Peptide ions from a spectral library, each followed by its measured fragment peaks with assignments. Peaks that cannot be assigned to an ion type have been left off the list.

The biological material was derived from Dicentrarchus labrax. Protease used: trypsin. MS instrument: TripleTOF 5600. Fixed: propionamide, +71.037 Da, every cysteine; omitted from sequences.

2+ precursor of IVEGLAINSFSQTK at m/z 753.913
129.103 (22) "y1-H2O"
185.166 (18) "a2"
213.161 (28) "b2"
248.161 (13) "y2"
286.138 (5) "internal VEG"
342.201 (10) "b3"
376.217 (7) "y3"
399.225 (20) "b4"
463.249 (25) "y4"
512.309 (21) "b5"
555.352 (6) "a6"
583.346 (23) "b6"
610.321 (18) "y5"
647.843 (12) "y12^2"
696.426 (10) "b7"
697.362 (24) "y6"
745.390 (11) "parent-NH3^2"
794.373 (10) "y7-NH3"
811.395 (79) "y7"
924.480 (74) "y8"
978.495 (6) "y9-NH3"
995.517 (100) "y9"
1108.598 (19) "y10"
1148.600 (10) "y11-NH3"
1165.621 (50) "y11"
1259.683 (9) "b12"
1276.656 (16) "y12-H2O"
1294.678 (74) "y12"
Probability: 99%

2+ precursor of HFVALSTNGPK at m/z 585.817
110.071 (44) "imm(H)"
120.080 (28) "imm(F)"
147.111 (8) "y1"
244.164 (20) "y2"
257.139 (100) "a2"
285.134 (85) "b2"
366.191 (32) "b3-H2O"
384.202 (40) "b3"
516.283 (19) "y5"
568.312 (29) "b5"
603.301 (47) "y6"
716.385 (16) "y7"
787.422 (48) "y8"
869.472 (8) "y9-NH3"
886.496 (77) "y9"
1024.495 (36) "b10"
1033.552 (44) "y10"
Probability: 99%